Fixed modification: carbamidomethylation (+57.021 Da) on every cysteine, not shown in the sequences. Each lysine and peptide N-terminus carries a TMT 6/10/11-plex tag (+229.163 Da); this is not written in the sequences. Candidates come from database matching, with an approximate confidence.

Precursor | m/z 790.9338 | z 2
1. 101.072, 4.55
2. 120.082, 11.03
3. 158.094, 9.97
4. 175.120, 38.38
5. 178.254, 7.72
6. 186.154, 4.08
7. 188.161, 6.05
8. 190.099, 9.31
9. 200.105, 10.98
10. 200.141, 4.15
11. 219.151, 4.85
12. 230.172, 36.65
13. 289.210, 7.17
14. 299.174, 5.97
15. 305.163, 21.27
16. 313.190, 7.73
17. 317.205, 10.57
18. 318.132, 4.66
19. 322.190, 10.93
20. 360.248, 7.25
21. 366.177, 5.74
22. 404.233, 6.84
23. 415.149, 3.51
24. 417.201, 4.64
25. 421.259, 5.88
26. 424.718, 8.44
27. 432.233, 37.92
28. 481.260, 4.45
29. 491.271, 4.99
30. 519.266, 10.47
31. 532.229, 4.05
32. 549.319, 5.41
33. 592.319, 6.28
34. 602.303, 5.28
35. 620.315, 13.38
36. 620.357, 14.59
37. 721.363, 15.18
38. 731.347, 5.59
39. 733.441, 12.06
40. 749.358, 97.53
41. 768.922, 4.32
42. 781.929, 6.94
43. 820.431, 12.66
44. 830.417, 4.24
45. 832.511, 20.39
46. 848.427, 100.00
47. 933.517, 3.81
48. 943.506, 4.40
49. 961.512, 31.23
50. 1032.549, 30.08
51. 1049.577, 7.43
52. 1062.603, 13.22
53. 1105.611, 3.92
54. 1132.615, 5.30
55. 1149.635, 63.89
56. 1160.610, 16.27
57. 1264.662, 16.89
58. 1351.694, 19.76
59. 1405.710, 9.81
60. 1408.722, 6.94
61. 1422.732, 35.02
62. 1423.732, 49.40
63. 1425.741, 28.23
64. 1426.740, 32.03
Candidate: SDSTEVIAQVFR
How sure: 99%
Other contenders: n/a
Precursor mass error: +7.7 ppm | Backbone bonds with an ion: 11 of 11 | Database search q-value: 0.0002 | Precursor neutral mass: 1579.853 Da
Fragment ions: y1+ (175.120), y2+ (322.190), y3+ (421.259), y4+ (549.319), y5+ (620.357), y6+ (733.441), y7+ (832.511), y9+ (1062.603), y10+ (1149.635), y11+ (1264.662), b1+ (317.205), b2+ (432.233), b3+ (519.266), b4+ (620.315), b5+ (749.358), b6+ (848.427), b7+ (961.512), b8+ (1032.549), b9+ (1160.610), y1-NH3+ (158.094), y2-NH3+ (305.163), y10-NH3+ (1132.615), b4-H2O+ (602.303), b5-H2O+ (731.347), b6-H2O+ (830.417), b7-H2O+ (943.506), a1+ (289.210), a3+ (491.271), a4+ (592.319), a5+ (721.363), a6+ (820.431), a7+ (933.517), p-H2O++ (781.929), AQ internal (200.105), AQV internal (299.174), IAQ internal (313.190), STE internal (318.132), STEV internal (417.201), imm Q (101.072), imm F (120.082), tag ion (230.172)

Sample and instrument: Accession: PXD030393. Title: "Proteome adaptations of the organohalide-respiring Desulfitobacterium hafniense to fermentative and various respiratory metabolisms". The sample was obtained from Desulfitobacterium hafniense DCB-2. Conditions of this sample: strain: DCB-2; material: cells; extract: OFF-Gel peptide fraction; fraction: 01. Cleavage enzyme: trypsin. Tandem mass spectra were obtained on Orbitrap Fusion Lumos by means of HCD fragmentation.